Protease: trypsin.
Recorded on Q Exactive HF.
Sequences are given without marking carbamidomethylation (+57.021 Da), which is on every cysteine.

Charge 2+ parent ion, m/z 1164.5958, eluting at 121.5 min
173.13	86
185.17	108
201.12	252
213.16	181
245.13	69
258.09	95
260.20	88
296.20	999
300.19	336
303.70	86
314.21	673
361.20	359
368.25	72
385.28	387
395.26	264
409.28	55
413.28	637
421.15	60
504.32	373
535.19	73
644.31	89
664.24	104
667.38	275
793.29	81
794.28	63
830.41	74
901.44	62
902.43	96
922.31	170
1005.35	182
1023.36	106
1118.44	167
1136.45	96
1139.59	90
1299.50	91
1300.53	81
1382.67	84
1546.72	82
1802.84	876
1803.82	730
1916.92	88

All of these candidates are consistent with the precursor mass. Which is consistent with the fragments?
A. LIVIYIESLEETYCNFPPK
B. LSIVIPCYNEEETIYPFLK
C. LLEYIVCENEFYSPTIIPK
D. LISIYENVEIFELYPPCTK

Answer B: LSIVIPCYNEEETIYPFLK. Matching b and y ions: 0 for A, 9 for B, 0 for C and 1 for D.

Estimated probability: 99%
Identified fragments: a2 = 173.13, internal IV-28 = 185.17, b2 = 201.12, internal IV = 213.16, internal PF = 245.13, internal PC = 258.09, y2 = 260.20, b3-18 = 296.20, internal SIV = 300.19, b3 = 314.21, a4 = 385.28, b4-18 = 395.26, b4 = 413.28, internal PCY = 421.15, y4 = 504.32, internal PCYN = 535.19, internal PCYNE = 664.24, y5 = 667.38, internal PCYNEE = 793.29, y9 = 1139.59, y11 = 1382.67, y14 = 1802.84